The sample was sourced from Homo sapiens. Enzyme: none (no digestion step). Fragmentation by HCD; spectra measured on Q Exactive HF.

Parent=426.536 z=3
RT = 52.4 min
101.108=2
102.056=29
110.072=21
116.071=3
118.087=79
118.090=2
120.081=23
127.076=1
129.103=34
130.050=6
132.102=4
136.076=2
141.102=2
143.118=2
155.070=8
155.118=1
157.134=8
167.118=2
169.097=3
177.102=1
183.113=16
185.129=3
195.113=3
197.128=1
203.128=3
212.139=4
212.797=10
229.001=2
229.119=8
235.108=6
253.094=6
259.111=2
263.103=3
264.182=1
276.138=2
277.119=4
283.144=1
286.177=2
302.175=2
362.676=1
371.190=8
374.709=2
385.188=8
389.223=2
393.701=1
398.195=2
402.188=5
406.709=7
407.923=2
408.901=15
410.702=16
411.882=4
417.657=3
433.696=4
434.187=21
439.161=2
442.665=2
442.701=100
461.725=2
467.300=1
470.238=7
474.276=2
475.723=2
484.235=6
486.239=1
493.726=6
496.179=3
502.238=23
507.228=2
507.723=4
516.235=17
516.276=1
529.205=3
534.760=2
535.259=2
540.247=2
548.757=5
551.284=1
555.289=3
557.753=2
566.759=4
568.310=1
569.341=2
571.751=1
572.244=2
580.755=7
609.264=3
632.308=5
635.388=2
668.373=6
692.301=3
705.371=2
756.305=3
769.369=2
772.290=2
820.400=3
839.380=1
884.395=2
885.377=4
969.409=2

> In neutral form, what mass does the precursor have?
The expression (m/z − 1.00728) × 3 evaluates to 1276.586 Da.

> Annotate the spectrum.
- y1 +V, 118.087
- b2 +KM[Oxidation], 276.138
- b3 +L, 389.223
- b3++, 195.113
- b5 +NE, 632.308
- b6 +H, 769.369
- b6++, 385.188
- b7 +D, 884.395
- b7++, 442.701
- b8++ +F, 516.235
- b9++ +E, 580.755
- y2-H2O, 229.119
- b2-CH4SO, 212.139
- b2-NH3, 259.111
- b4-NH3, 486.239
- b5-CH4SO, 568.310
- b6-CH4SO, 705.371
- b7-CH4SO, 820.400
- b7-H2O++, 433.696
- b7-NH3++, 434.187
- b8-H2O++, 507.228
- b8-NH3++, 507.723
- b9-H2O++, 571.751
- b9-NH3++, 572.244
- a1, 101.108
- internal DF-CO, 235.108
- internal HD, 253.094
- internal DF, 263.103
- internal FE, 277.119
- internal NEHD, 496.179
- internal EHDF, 529.205
- imm. E, 102.056
- imm. H, 110.072
- imm. F, 120.081

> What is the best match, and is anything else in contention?
* KM[Oxidation]LNEHDFEV, high, 99%